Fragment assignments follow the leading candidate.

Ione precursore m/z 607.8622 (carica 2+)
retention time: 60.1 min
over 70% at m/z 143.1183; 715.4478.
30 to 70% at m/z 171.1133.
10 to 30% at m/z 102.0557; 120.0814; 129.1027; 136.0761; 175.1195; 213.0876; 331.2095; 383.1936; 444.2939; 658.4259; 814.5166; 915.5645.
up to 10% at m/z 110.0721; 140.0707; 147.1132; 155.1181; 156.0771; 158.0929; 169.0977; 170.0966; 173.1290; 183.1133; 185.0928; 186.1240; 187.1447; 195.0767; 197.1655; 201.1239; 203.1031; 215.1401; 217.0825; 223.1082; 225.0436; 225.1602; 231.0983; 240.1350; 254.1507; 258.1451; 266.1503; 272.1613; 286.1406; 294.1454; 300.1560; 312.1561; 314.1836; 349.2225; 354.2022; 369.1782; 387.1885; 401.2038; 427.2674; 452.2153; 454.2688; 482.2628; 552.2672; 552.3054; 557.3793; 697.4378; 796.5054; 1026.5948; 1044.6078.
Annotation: {"y1 +R": 175.12, "y6": 715.45, "y8 +SL": 915.56, "y9 +E": 1044.61, "b2 +VA": 171.11, "b3 +E": 300.16, "b4 +S": 387.19, "y1-NH3": 158.09, "y6-H2O": 697.44, "y6-H2O^2": 349.22, "y9-H2O": 1026.59, "b4-H2O": 369.18, "b5-H2O": 482.26, "a2": 143.12, "a3": 272.16, "int(SL-CO)": 173.13, "int(SL-H2O)": 183.11, "int(SL)": 201.12, "int(ES)": 217.08, "int(AESL)": 401.20, "Imm-E": 102.06}
Putative peptide: VAESLQLVTVR
Assignment confidence: secure, 99%
PTMs: none; Molecular formula: C53H95N15O17; Error: +5.6 ppm; Explained intensity: 55%; Backbone bonds with an ion: 5 of 10; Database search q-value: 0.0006; Source protein: UDP-N-acetylglucosamine--dolichyl-phosphate N-acetylglucosaminephosphotransferase (DPAGT1, A0A9L0TJV9); Residues: 336-346; Precursor neutral mass: 1213.710 Da; Order not shown by the fragments: V1-A2, Q6-V10

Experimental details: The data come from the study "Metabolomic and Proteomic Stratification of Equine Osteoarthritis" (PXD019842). In terms of species, the sample is from Equus caballus. Sample details: material: synovial fluid; extract: ProteoMiner depleted. Enzyme used for proteolysis: trypsin. Acquired on Q Exactive.